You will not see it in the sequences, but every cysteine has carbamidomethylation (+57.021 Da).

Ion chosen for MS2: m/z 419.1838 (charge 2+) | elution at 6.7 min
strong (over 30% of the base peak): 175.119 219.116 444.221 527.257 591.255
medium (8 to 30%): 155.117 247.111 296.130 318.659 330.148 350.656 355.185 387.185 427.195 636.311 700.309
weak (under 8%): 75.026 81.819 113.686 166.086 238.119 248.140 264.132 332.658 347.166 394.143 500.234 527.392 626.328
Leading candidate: M(ox)VM(ox)PGDR, confident
Mods: oxidation on M1 and oxidation on M3; Elemental formula: C32H56N10O12S2; Calculated monoisotopic mass: 836.3521 Da; Precursor mass error: +1.2 ppm; Matched intensity: 70%; Bonds covered: 4 of 6; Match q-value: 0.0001; Precursor neutral mass: 836.353 Da; Order not fixed by the main ion series: M1-V2, G5-D6
Peak identities: 444.221 = y4; 219.116 = a2; 527.257 = y5-CH4SO; 591.255 = y5; 175.119 = y1; 330.148 = b3-CH4SO; 247.111 = b2; 387.185 = p-CH4SO^2; 296.130 = y5^2; 427.195 = y4-NH3; 264.132 = y5-CH4SO^2; 626.328 = y6-CH4SO; 394.143 = b3; 347.166 = y3

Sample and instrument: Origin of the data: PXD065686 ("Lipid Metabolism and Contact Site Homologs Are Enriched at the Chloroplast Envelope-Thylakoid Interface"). The sample analysed here came from Lathyrus oleraceus. Cleaved with trypsin. What were the spectra measured on? Orbitrap Eclipse.